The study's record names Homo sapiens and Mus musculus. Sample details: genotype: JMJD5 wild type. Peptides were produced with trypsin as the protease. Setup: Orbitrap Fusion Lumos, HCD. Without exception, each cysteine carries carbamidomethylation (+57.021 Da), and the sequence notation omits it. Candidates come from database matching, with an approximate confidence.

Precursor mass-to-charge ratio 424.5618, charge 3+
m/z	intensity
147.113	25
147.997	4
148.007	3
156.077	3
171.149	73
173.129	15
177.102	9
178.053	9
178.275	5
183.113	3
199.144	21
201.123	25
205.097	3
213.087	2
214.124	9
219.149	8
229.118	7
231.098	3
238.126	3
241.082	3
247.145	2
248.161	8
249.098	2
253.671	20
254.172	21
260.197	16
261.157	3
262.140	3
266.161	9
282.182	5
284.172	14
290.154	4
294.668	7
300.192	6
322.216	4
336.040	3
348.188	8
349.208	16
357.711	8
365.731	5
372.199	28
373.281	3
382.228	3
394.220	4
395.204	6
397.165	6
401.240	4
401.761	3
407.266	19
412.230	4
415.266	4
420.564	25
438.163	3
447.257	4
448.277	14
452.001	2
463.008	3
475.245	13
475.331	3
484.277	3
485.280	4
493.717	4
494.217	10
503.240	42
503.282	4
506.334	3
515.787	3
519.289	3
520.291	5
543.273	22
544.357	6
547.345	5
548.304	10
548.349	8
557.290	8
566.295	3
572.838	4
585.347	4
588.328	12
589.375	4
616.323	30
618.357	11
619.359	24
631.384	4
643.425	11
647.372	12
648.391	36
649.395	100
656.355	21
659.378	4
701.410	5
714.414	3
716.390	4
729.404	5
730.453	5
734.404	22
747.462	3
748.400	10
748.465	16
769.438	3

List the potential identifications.
TRNMLIMQHK (99%)

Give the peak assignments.
- 147.11: y(1)
- 266.16: y(2)-H2O
- 284.17: y(2)
- 372.20: b(3)
- 394.22: y(3)-H2O
- 395.20: y(3)-NH3
- 412.23: y(3)
- 475.25: a(4)
- 503.24: b(4)
- 543.27: y(4)
- 588.33: a(5)
- 616.32: b(5)
- 656.36: y(5)
- 701.41: a(6)
- 729.40: b(6)
- 769.44: y(6)
Further peaks fit a co-eluting peptide: VVTVVTTK/2 at m/z 423.77, with b(2) 199.14, y(2) 248.16, b(3) 300.19, y(3) 349.21, y(4) 448.28, y(5) 547.35, y(6) 648.39, y(7) 747.46